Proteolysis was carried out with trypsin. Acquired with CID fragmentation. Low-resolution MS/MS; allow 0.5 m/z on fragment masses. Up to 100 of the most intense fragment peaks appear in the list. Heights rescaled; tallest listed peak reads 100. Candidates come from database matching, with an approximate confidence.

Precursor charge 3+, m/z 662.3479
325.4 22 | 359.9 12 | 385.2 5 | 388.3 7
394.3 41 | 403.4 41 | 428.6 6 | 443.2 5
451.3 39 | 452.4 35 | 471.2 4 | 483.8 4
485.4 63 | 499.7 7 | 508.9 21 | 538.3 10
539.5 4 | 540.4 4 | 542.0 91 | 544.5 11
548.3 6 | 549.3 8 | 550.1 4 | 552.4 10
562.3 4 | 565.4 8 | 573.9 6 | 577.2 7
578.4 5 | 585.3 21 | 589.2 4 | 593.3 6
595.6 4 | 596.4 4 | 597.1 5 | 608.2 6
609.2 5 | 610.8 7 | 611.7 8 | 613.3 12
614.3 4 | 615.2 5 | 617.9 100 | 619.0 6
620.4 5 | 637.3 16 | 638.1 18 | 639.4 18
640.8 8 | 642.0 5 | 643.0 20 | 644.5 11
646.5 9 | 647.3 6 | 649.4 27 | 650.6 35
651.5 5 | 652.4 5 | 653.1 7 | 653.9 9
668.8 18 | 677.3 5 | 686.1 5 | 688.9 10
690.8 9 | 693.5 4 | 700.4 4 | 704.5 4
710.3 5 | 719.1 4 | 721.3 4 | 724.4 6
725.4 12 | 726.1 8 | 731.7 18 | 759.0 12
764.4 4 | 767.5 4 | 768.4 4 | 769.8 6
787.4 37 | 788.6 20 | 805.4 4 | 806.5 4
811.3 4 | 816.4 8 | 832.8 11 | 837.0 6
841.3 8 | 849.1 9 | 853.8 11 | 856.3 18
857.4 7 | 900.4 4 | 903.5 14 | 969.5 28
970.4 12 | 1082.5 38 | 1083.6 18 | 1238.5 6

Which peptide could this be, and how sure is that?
{"(tmtpro)-AAMYDIISS(ph)PTK(tmtpro)": "99%"}

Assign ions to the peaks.
y1 451.3
y2 552.4
y3 649.4
y3(2+) 325.4
y4 816.4
y5 903.5
y6(2+) 508.9
y7(2+) 565.4
y9(2+) 704.5
y10(2+) 769.8
b5 856.3
b6 969.5
b6(2+) 485.4
b7 1082.5
b7(2+) 542.0
b8(2+) 585.3
b9(2+) 668.8
y4-H3PO4(2+) 359.9
y5-H3PO4(2+) 403.4
y8-H3PO4(2+) 573.9
b9-H3PO4 1238.5
b11-H2O(2+) 759.0
b5 13C 857.4
b6 13C 970.4
b7 13C 1083.6

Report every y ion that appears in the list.
y1, y2, y3, y4, y5, y6, y7, y9 and y10.

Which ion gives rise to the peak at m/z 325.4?
Peak at m/z 325.4, assigned y3(2+): the last 3 residues (PTK), charge 2+.

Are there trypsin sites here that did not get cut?
None present.